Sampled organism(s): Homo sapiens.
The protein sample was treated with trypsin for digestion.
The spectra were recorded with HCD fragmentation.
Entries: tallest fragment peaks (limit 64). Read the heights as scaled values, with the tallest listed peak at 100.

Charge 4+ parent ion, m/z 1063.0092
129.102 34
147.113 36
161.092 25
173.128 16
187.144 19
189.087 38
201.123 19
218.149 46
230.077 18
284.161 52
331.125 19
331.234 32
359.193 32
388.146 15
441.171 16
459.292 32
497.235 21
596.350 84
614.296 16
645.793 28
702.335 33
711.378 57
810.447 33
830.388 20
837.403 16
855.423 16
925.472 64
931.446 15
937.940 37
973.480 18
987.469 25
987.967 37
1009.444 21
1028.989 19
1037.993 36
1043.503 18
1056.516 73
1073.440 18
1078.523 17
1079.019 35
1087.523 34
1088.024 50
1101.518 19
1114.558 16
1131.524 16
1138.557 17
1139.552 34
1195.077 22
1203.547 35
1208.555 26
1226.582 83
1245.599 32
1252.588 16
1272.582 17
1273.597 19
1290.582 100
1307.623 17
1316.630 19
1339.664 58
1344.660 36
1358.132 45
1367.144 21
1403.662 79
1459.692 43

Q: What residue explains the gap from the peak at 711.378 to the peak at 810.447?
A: The interval measures 99.069 and matches valine (V), residue mass 99.068.

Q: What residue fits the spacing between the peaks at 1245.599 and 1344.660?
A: Here the gap is 99.061, a match for valine (V) with its residue mass of 99.068.

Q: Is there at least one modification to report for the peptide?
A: Yes. On the peptide: oxidation on M31.

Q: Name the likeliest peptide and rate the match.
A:
1. TSLGPNGLDKMMVDKDGDVTVTNDGATILSM(ox)MDVDHQIAK (confidence 85%)
2. TSLGPNGLDKMMVDKDGDVTVTNDGATILSMM(ox)DVDHQIAK (confidence 15%)
Too few site-determining ions to place the modification firmly.

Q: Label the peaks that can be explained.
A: 129.102 (y1-H2O) | 147.113 (y1) | 161.092 (a2) | 189.087 (b2) | 201.123 (y2-NH3) | 218.149 (y2) | 230.077 (internal ND) | 284.161 (b3-H2O) | 331.125 (internal TND) | 331.234 (y3) | 359.193 (b4) | 388.146 (internal TNDG) | 459.292 (y4) | 497.235 (internal PNGLD) | 596.350 (y5) | 614.296 (b12-H2O²⁺) | 645.793 (y11²⁺) | 702.335 (y12²⁺) | 711.378 (y6) | 810.447 (y7) | 837.403 (b9-H2O) | 855.423 (b9) | 925.472 (y8) | 937.940 (b18²⁺) | 987.469 (b19²⁺) | 987.967 (y18²⁺) | 1028.989 (b20-H2O²⁺) | 1037.993 (b20²⁺) | 1056.516 (y9) | 1078.523 (b21-H2O²⁺) | 1079.019 (b21-NH3²⁺) | 1087.523 (b21²⁺) | 1088.024 (y20²⁺) | 1114.558 (b11) | 1138.557 (y21²⁺) | 1139.552 (y10-CH4SO) | 1195.077 (b23²⁺) | 1203.547 (y10) | 1226.582 (y11-CH4SO) | 1245.599 (b12) | 1252.588 (b24²⁺) | 1272.582 (y11-H2O) | 1273.597 (y11-H2O isotope) | 1290.582 (y11) | 1307.623 (b26-H2O²⁺) | 1316.630 (b26²⁺) | 1339.664 (y12-CH4SO) | 1344.660 (b13) | 1358.132 (b27-H2O²⁺) | 1367.144 (b27²⁺) | 1403.662 (y12) | 1459.692 (b14)

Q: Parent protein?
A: T-complex protein 1 subunit epsilon (CCT5, P48643), residues 50 to 89.

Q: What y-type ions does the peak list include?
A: y1, y2, y3, y4, y5, y6, y7, y8, y9, y10, y11, y12, y18, y20 and y21.

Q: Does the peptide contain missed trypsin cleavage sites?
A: 2 in total, after K10 and K15.